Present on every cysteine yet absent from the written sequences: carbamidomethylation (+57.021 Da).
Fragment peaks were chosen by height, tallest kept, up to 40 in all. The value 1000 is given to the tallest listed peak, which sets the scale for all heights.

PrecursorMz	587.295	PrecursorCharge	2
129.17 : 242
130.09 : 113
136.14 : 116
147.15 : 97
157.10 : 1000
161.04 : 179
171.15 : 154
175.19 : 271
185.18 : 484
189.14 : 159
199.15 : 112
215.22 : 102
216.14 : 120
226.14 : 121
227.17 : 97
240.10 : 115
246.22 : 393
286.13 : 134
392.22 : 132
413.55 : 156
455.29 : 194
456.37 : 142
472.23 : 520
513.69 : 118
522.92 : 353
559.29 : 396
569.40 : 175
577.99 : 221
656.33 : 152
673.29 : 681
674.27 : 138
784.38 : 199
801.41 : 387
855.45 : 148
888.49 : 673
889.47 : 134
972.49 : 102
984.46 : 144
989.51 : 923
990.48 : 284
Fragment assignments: 175.19 -> y1, 246.22 -> y2, 472.23 -> y4, 559.29 -> y5, 673.29 -> y6, 801.41 -> y7, 888.49 -> y8, 989.51 -> y9, 185.18 -> b2, 286.13 -> b3, 455.29 -> y4-NH3, 656.33 -> y6-NH3, 784.38 -> y7-NH3, 972.49 -> y9-NH3, 157.10 -> a2, 674.27 -> y6 isotope, 889.47 -> y8 isotope, 990.48 -> y9 isotope
Hits:
* AITSQNSPEAR 0.99
PTMs: none
Molecular formula: C47H80N16O19
Monoisotopic mass: 1172.5786 Da
Cleavages seen: 8 of 10
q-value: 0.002
Protein match: Transcription elongation factor A protein 1 (TCEA1, P23193)
Residues: 94-104
Organism: Homo sapiens
Measured neutral mass: 1172.575 Da
Order taken from the database: A1-I2, P8-E9

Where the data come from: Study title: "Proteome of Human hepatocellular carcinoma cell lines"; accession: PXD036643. Sample from Homo sapiens. Sample details: run type: fraction series; strain: HCCLM3; material: cultured cells; health: hepatocellular carcinoma; medium: DMEM with 10% fetal bovine serum; extract: whole-cell lysate tryptic peptides, high-pH reversed-phase fractionated; fraction: 1. Digest: trypsin. Fragment spectra were generated by HCD and measured on Q Exactive HF. Low-resolution MS/MS; allow 0.5 m/z on fragment masses.